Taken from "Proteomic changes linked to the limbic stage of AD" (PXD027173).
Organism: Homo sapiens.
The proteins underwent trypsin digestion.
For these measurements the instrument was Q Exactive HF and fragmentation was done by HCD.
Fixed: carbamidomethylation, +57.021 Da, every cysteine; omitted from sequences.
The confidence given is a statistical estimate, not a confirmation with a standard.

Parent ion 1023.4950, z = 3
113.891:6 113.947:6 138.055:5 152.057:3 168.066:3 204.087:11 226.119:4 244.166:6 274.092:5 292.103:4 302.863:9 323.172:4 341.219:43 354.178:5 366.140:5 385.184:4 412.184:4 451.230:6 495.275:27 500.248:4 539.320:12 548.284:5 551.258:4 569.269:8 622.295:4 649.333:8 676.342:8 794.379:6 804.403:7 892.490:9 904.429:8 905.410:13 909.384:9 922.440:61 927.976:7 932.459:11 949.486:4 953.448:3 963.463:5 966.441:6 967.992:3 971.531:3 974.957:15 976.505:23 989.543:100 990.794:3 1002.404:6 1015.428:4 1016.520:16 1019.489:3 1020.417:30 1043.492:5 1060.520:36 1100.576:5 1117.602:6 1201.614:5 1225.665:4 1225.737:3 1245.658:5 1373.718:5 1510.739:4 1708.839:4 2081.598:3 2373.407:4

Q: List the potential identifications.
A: {"GSGVAQS[Phospho]PQQPPPQQQQQQPPQQPTPPK": "confident, 98%"}

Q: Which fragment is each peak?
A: [(989.543, "y9"), (922.440, "b10-H3PO4"), (341.219, "y3"), (1020.417, "b10"), (495.275, "y9^2+"), (976.505, "y17^2+"), (1016.520, "y18-NH3^2+"), (539.320, "y5"), (892.490, "y8"), (676.342, "internal PPPQQQ"), (569.269, "b7-H3PO4"), (649.333, "internal PPQQPT"), (927.976, "y16^2+"), (451.230, "internal PQQP"), (794.379, "b9-H3PO4"), (244.166, "y2"), (1117.602, "y10"), (1002.404, "b10-H2O"), (354.178, "b5-H2O"), (548.284, "internal PQQPP"), (1373.718, "y12"), (1100.576, "y10-NH3"), (1201.614, "y21^2+"), (1245.658, "y11"), (226.119, "internal PQ"), (385.184, "internal QQQ"), (500.248, "b6"), (323.172, "internal QPP"), (971.531, "y9-H2O"), (1019.489, "b11-H3PO4"), (967.992, "y17-NH3^2+")]